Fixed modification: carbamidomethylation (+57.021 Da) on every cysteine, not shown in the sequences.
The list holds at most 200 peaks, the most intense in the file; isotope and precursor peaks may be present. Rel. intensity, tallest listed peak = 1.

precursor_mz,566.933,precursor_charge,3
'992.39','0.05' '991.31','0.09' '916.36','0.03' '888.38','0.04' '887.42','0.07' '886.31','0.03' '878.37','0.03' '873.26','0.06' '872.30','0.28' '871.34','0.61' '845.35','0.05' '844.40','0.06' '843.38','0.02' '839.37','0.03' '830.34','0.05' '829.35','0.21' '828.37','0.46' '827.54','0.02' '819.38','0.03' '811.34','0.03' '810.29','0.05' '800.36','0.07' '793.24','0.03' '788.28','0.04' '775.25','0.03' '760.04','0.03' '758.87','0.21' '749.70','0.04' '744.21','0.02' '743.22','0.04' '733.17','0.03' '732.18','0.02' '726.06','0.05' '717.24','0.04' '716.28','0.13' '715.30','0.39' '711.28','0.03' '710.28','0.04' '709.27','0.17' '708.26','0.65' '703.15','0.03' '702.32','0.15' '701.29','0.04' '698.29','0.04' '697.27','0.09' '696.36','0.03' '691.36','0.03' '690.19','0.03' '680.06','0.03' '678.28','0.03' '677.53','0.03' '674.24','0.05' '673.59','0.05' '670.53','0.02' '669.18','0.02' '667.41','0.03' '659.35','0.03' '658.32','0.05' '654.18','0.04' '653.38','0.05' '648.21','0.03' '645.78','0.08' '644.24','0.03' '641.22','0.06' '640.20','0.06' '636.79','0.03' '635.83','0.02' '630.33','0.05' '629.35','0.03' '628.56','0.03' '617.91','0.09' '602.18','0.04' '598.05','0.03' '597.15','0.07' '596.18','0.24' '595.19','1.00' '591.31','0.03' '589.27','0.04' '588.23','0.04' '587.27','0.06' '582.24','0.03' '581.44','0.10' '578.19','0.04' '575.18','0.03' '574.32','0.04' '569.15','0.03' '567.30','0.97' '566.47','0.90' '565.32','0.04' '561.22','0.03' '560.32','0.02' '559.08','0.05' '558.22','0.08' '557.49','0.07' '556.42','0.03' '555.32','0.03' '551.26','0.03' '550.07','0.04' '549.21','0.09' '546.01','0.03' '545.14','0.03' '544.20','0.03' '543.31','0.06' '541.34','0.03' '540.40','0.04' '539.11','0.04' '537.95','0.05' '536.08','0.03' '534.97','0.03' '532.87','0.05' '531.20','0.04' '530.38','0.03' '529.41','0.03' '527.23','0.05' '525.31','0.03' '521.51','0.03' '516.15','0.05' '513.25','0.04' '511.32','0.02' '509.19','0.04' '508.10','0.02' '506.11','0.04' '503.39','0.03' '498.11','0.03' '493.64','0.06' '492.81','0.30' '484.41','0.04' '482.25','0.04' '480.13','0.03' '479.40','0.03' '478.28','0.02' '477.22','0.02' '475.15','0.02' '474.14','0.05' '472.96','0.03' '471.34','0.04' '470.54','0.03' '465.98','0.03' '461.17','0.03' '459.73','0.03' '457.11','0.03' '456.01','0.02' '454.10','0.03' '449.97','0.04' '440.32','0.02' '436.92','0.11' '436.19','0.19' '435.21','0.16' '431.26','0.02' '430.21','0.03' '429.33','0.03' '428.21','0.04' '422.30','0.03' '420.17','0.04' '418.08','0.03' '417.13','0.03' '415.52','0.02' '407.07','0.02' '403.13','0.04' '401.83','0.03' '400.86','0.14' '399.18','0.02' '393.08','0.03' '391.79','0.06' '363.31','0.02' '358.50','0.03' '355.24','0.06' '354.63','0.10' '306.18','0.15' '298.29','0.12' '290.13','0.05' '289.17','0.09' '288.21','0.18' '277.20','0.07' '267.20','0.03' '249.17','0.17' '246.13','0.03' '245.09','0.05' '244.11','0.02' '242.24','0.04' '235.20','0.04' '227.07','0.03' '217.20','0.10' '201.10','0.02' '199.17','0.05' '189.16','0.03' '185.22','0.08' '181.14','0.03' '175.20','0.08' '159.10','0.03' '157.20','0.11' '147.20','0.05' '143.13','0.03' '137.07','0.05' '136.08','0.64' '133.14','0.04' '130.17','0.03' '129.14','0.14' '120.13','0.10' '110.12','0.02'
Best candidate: LKADDDGIYLCEMR (0.99)
Modified residues: only the fixed ones | Chemical formula: C71H115N19O25S2 | Calculated mass: 1697.7753 Da | Cleavages seen: 9 of 13 | Precursor neutral mass: 1697.777 Da | Residues the ladder does not order: L1-A3, D5-G7
Peak labels:
136.08,immonium Y
157.20,b3++
175.20,y1+
288.21,y2-H2O+
298.29,y4++
306.18,y2+
354.63,y5++
428.21,b4+
435.21,y3+
436.19,y6++
492.81,y7++
595.19,y4+
596.18,y4+ M+1
697.27,b12++ or b7-H2O+
708.26,y5+
709.27,y5+ M+1
715.30,b7+
716.28,b7+ M+1
828.37,b8+
829.35,b8+ M+1
871.34,y6+
872.30,y6+ M+1
991.31,b9+
992.39,b9+ M+1

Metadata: For digestion, trypsin was used. Acquired with HCD fragmentation. Fragment masses are of low resolution, good to about 0.5 m/z.